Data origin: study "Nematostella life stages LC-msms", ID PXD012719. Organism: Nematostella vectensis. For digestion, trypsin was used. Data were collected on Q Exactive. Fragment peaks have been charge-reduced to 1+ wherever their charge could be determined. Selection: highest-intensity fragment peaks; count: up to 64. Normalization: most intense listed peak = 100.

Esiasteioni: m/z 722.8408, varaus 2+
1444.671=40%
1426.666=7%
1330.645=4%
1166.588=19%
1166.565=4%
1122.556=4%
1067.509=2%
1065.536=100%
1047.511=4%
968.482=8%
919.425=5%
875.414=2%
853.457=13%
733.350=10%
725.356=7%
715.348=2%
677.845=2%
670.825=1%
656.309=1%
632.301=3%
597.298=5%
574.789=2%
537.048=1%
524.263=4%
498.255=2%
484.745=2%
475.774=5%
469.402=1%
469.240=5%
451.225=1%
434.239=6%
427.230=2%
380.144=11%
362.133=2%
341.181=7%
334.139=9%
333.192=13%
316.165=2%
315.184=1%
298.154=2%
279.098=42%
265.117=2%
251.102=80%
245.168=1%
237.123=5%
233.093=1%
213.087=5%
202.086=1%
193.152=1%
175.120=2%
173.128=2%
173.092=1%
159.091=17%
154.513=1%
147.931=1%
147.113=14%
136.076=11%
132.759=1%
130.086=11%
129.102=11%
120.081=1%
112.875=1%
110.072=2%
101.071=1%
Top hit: DYTPDKQYTWK [0.99]
Theoretical neutral mass: 1443.6670 Da | Error: +0.0 ppm | Intensity explained: 86% | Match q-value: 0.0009 | Precursor neutral mass: 1443.667 Da | Peptide ends: one end was not made by the enzyme | Stretches of unproven order: D1-Y2
Fragment matches: 1065.536 (y(8)); 251.102 (a(2)); 279.098 (b(2)); 1444.671 (precursor); 1166.588 (y(9)); 159.091 (immonium W); 147.113 (y(1)); 853.457 (y(6)); 333.192 (y(2)); 130.086 (y(1)-NH3); 136.076 (immonium Y); 129.102 (y(1)-H2O); 380.144 (b(3)); 733.350 (int. PDKQYT); 968.482 (y(7)); 725.356 (y(5)); 341.181 (int. PDK); 434.239 (y(3)); 469.240 (int. PDKQ); 597.298 (y(4)); 237.123 (int. YT-CO); 213.087 (int. PD); 524.263 (y(8)-H2O^2); 632.301 (int. PDKQY); 362.133 (b(3)-H2O); 574.789 (y(9)-H2O^2); 427.230 (y(6)^2); 484.745 (y(7)^2); 316.165 (y(2)-NH3); 265.117 (int. YT); 315.184 (y(2)-H2O); 101.071 (immonium Q)